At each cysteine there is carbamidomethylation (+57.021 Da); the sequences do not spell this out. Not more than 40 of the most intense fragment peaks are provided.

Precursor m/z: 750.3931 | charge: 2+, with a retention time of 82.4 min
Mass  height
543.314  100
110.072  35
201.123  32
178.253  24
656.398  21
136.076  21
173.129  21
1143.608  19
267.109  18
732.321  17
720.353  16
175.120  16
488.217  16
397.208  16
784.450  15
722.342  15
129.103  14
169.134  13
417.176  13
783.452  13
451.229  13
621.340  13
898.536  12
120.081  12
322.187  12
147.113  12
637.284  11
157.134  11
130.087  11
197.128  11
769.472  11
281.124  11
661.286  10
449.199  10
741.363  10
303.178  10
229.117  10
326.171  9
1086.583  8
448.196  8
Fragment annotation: [(147.113, "y1"), (543.314, "y5"), (656.398, "y6"), (769.472, "y7"), (898.536, "y8"), (1086.583, "y10"), (1143.608, "y11"), (229.117, "b2"), (129.103, "y1-H2O"), (130.087, "y1-NH3"), (201.123, "a2"), (397.208, "internal PGLE")]
Candidate: IDQGGMELLPGLEK
Probability correct: 0.99
Other possibilities: none in contention
Calculated monoisotopic mass: 1498.7701 Da
Share of listed intensity explained: 39%
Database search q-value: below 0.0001
Measured neutral mass: 1498.772 Da
Residues whose order the peaks leave open: I1-D2, G5-M6, P10-E13

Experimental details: The sample material stems from Moorella thermoacetica ATCC 39073. Proteomics of the Moorella thermoacetica-CdS photosynthetic biohybrid system, aiming to clarify electron transport, CO2 fixation and energy production. Sample conditions: strain: ATCC 39073. Digestion: trypsin. These are HCD spectra acquired on Orbitrap Fusion Lumos.